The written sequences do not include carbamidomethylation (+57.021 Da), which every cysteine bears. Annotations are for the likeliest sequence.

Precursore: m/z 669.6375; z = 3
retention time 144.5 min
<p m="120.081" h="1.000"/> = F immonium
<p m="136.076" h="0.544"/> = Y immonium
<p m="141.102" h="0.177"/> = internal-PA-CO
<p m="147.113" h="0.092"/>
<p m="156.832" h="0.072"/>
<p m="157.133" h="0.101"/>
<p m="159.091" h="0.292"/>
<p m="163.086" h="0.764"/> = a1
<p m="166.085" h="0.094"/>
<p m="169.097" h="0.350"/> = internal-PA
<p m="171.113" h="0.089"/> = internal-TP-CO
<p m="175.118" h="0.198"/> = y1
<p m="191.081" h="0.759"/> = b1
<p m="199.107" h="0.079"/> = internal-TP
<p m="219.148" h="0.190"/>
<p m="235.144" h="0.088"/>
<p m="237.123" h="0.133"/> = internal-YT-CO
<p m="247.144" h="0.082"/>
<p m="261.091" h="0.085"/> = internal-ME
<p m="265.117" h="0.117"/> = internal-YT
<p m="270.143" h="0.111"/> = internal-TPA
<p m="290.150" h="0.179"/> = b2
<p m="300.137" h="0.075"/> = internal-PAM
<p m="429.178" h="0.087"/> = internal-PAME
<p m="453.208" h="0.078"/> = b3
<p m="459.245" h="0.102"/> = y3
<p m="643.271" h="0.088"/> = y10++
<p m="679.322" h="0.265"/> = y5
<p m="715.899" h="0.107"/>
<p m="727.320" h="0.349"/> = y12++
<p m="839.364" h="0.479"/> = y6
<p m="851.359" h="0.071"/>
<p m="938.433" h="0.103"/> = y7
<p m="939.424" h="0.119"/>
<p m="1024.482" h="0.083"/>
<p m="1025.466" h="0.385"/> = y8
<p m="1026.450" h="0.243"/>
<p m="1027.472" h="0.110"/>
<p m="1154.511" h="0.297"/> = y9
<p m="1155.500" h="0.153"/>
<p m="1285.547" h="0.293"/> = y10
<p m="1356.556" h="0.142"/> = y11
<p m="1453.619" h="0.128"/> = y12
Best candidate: [Carbamyl]-FVYTPAMESVCGYFHR, probability 0.90
Calculated monoisotopic mass: 2005.8815 Da
Bond coverage: 13 of 15
Protein match: Metalloproteinase inhibitor 1 (TIMP1, P01033)
Residues: 83-98
Species: Homo sapiens

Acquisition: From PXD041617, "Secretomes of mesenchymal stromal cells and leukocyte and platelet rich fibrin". Material from Homo sapiens was analysed. Sample details: material: L-PRF conditioned medium; extract: conditioned medium, 3 kDa ultrafiltration. Proteins were proteolysed with trypsin. Instrument and fragmentation method: LTQ Orbitrap Elite, HCD.